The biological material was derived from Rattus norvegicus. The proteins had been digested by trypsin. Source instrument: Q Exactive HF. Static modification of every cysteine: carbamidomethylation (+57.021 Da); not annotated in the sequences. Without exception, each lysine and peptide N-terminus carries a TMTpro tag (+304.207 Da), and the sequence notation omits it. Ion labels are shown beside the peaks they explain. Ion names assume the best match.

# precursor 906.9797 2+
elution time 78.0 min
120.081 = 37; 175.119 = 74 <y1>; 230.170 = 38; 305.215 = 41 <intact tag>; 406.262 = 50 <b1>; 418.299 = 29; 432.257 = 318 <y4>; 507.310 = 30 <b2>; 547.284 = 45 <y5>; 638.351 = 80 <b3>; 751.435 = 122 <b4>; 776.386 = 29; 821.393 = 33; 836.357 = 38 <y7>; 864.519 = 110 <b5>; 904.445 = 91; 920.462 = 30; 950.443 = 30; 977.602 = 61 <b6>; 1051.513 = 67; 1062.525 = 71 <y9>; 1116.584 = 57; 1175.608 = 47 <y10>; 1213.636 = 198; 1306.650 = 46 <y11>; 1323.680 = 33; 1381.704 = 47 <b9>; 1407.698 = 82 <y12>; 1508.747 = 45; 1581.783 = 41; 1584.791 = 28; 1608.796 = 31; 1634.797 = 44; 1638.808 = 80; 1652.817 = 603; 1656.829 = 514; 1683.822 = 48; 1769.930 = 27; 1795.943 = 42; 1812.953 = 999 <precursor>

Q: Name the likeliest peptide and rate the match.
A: TTMILLCEDGSLR
Posterior probability: 0.99